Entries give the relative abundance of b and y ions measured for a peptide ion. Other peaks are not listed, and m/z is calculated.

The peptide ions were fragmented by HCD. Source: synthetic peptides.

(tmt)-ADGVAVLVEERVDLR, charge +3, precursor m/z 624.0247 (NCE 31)
(175.12,88) <y1>; (288.20,911) <y2>; (329.70,29) <y5(2+)>; (394.22,59) <y6(2+)>; (416.23,59) <b2>; (572.32,29) <b4>;
(643.36,88) <b5>; (727.92,29) <y13(2+)>; (742.43,88) <b6>; (791.94,999) <b13(2+)>; (855.51,29) <b7>

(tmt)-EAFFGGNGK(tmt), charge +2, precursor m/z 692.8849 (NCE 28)
(359.21,929) <b1>; (376.28,160) <y1>; (430.25,879) <b2>; (433.30,240) <y2>; (547.34,110) <y3>; (577.32,969) <b3>;
(604.36,330) <y4>; (661.38,999) <y5>; (724.39,609) <b4>; (781.41,200) <b5>; (808.45,889) <y6>; (838.43,110) <b6>;
(952.47,210) <b7>; (955.52,619) <y7>; (1009.49,90) <b8>; (1026.56,769) <y8>

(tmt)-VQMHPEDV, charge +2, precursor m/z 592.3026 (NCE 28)
(233.11,20) <y2>; (329.24,40) <b1>; (362.16,40) <y3>; (363.20,190) <b4(2+)>; (411.73,40) <b5(2+)>; (457.30,80) <b2>;
(459.21,829) <y4>; (476.25,470) <b6(2+)>; (533.76,639) <b7(2+)>; (588.34,320) <b3>; (596.27,30) <y5>; (725.40,999) <b4>

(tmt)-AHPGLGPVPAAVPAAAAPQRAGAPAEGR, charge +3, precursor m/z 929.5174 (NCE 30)
(175.12,40) <y1>; (232.14,110) <y2>; (301.21,80) <b1>; (438.27,470) <b2>; (479.79,50) <b8(2+)>; (529.27,20) <y5>;
(555.29,20) <y11(2+)>; (563.83,40) <b10(2+)>; (592.34,20) <b4>; (599.35,80) <b11(2+)>; (648.88,70) <b12(2+)>; (705.42,80) <b5>;
(728.37,20) <y8>; (745.89,60) <y16(2+)>; (762.45,60) <b6>; (795.43,20) <y17(2+)>; (866.47,30) <y19(2+)>; (914.99,170) <y20(2+)>;
(958.57,60) <b8>; (1013.05,140) <y22(2+)>; (1030.09,20) <b20(2+)>; (1041.56,240) <y23(2+)>; (1098.11,50) <y24(2+)>; (1126.62,110) <y25(2+)>;
(1175.14,999) <y26(2+)>; (1243.67,70) <y27(2+)>; (1278.21,140) <b26(2+)>; (1296.76,50) <b12>; (1490.78,20) <y16>

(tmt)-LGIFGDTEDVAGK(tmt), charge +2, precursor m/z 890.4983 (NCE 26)
(343.25,559) <b1>; (376.28,210) <y1>; (400.28,240) <b2>; (433.30,420) <y2>; (504.33,360) <y3>; (513.36,719) <b3>;
(603.40,999) <y4>; (634.32,20) <y10(2+)>; (660.43,390) <b4>; (717.45,100) <b5>; (718.43,250) <y5>; (832.48,959) <b6>;
(847.47,90) <y6>; (933.52,70) <b7>; (948.52,799) <y7>; (1062.57,140) <b8>; (1063.55,120) <y8>; (1120.57,310) <y9>;
(1177.59,549) <b9>; (1267.64,390) <y10>; (1276.66,130) <b10>; (1347.70,140) <b11>; (1404.72,60) <b12>; (1437.74,260) <y12>

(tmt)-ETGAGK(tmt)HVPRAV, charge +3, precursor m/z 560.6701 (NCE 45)
(118.09,20) <y1>; (189.12,30) <y2>; (345.22,40) <y3>; (359.21,380) <b1>; (442.28,759) <y4>; (460.26,110) <b2>;
(501.80,849) <b6(2+)>; (517.28,140) <b3>; (546.85,30) <y8(2+)>; (570.33,999) <b7(2+)>; (582.36,30) <y9(2+)>; (588.32,120) <b4>;
(610.87,120) <y10(2+)>; (619.87,330) <b8(2+)>; (645.34,100) <b5>; (661.40,210) <y11(2+)>; (668.39,80) <b9(2+)>; (678.40,200) <y6>

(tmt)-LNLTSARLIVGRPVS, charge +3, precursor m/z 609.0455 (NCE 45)
(106.05,70) <y1>; (205.12,60) <y2>; (302.17,400) <y3>; (343.25,420) <b1>; (457.30,999) <b2>; (493.30,400) <b7(2+)>;
(498.82,30) <y9(2+)>; (515.29,310) <y5>; (534.34,60) <y10(2+)>; (549.85,170) <b8(2+)>; (570.38,559) <b3>; (577.85,40) <y11(2+)>;
(606.39,380) <b9(2+)>; (614.36,519) <y6>; (628.38,80) <y12(2+)>; (655.92,130) <b10(2+)>; (671.43,370) <b4>; (684.43,240) <b11(2+)>;
(684.92,210) <y13(2+)>; (727.45,310) <y7>; (741.94,160) <y14(2+)>; (758.46,240) <b5>; (829.50,110) <b6>; (840.53,330) <y8>

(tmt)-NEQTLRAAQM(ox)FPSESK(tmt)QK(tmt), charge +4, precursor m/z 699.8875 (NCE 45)
(344.21,579) <b1>; (376.28,999) <y1>; (431.30,120) <y3(2+)>; (473.26,819) <b2>; (474.82,300) <y4(2+)>; (486.28,340) <b6(2+)>;
(504.33,619) <y2>; (539.34,230) <y5(2+)>; (557.31,220) <b8(2+)>; (582.85,200) <y6(2+)>; (601.31,989) <b3>; (621.34,440) <b9(2+)>;
(631.38,410) <y7(2+)>; (702.36,979) <b4>; (815.45,509) <b5>; (1113.62,170) <b8>; (1261.75,170) <y7>

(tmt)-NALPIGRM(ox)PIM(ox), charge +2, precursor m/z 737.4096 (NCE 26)
(166.05,60) <y1>; (279.14,10) <y2>; (344.21,160) <b1>; (376.19,120) <y3>; (415.25,310) <b2>; (476.30,70) <b7(2+)>;
(523.23,30) <y4>; (528.33,999) <b3>; (549.82,150) <b8(2+)>; (598.34,20) <b9(2+)>; (625.39,20) <b4>; (654.89,380) <b10(2+)>;
(795.49,20) <b6>; (849.43,10) <y7>; (946.48,430) <y8>; (951.59,30) <b7>; (1059.57,60) <y9>; (1098.63,20) <b8>;
(1130.61,50) <y10>; (1308.77,10) <b10>

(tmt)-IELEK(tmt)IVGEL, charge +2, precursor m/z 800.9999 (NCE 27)
(343.25,190) <b1>; (417.23,20) <y4>; (472.30,140) <b2>; (536.34,110) <b5(2+)>; (585.38,40) <b3>; (592.89,360) <b6(2+)>;
(642.42,999) <b7(2+)>; (670.93,200) <b8(2+)>; (714.42,90) <b4>; (735.45,889) <b9(2+)>; (887.58,80) <y6>; (1016.62,30) <y7>;
(1129.70,70) <y8>; (1258.75,100) <y9>

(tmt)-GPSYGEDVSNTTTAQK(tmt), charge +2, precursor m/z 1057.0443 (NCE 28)
(287.19,220) <b1>; (376.28,599) <y1>; (471.28,140) <b3>; (504.33,420) <y2>; (575.37,360) <y3>; (634.34,270) <b4>;
(676.42,220) <y4>; (691.36,90) <b5>; (777.47,240) <y5>; (820.40,230) <b6>; (878.51,180) <y6>; (913.95,320) <y15(2+)>;
(935.43,999) <b7>; (992.56,170) <y7>; (1034.50,490) <b8>; (1079.59,370) <y8>; (1121.53,80) <b9>; (1178.66,679) <y9>;
(1235.57,120) <b10>; (1293.68,150) <y10>; (1336.62,70) <b11>; (1437.67,110) <b12>; (1479.75,230) <y12>; (1538.72,100) <b13>;
(1609.75,130) <b14>; (1642.81,60) <y13>; (1737.81,100) <b15>

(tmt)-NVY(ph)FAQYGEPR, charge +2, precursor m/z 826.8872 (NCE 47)
(175.12,519) <y1>; (272.17,999) <y2>; (344.21,639) <b1>; (401.21,20) <y3>; (443.28,350) <b2>; (458.24,50) <y4>;
(621.30,50) <y5>; (686.31,210) <b3>; (749.36,20) <y6>; (820.39,40) <y7>; (833.38,130) <b4>; (904.42,60) <b5>;
(967.46,30) <y8>; (1032.48,20) <b6>

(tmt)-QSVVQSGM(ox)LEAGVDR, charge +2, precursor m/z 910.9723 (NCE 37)
(175.12,999) <y1>; (290.15,79) <y2>; (358.23,710) <b1>; (389.21,26) <y3>; (445.26,736) <b2>; (446.24,131) <y4>;
(517.27,552) <y5>; (544.33,789) <b3>; (643.40,605) <b4>; (646.32,105) <y6>; (759.40,131) <y7>; (771.46,421) <b5>;
(858.49,237) <b6>; (915.51,184) <b7>; (1050.49,26) <y10>; (1062.55,53) <b8>